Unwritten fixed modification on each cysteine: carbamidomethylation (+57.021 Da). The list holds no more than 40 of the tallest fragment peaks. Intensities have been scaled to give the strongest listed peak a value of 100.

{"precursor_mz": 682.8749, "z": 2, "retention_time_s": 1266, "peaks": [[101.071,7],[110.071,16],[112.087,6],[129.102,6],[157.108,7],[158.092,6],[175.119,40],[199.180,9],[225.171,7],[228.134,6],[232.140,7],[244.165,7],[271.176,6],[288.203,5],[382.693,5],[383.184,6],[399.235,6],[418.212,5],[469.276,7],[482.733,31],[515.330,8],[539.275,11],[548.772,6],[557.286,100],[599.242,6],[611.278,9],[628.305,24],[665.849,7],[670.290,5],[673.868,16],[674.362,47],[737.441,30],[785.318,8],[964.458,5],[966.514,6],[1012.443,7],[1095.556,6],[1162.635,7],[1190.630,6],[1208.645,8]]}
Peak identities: 101.071 = imm. Q, 110.071 = imm. H, 112.087 = imm. R-NH3, 157.108 = y1-H2O, 158.092 = y1-NH3, 175.119 = y1, 271.176 = y2-NH3, 288.203 = y2, 383.184 = b6++, 399.235 = b3, 482.733 = b8++, 539.275 = b9++, 611.278 = b5-NH3, 628.305 = b5, 673.868 = precursor-H2O++, 674.362 = precursor-NH3++, 737.441 = y6, 964.458 = b8, 966.514 = y8, 1095.556 = y9, 1162.635 = a10, 1190.630 = b10, 1208.645 = y10
Sequences that fit:
#1 RLENN[+0.9840]HAQLLR (very likely, 90%)
#2 RLEN[+0.9840]NHAQLLR (long shot, 5%)
PTMs: deamidation on N5 | Calculated mass: 1363.7320 Da | Intensity explained: 60% | Measured neutral mass: 1363.735 Da

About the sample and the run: The sample is from Homo sapiens. Experimental condition: clinical group: histologically normal; time: adult; material: lung; extract: basic reversed-phase peptide fractionation; method: basic reversed-phase fractionation, LTQ Orbitrap Velos; fraction: 04. Peptides were generated by digestion with trypsin. The fragments were produced by HCD.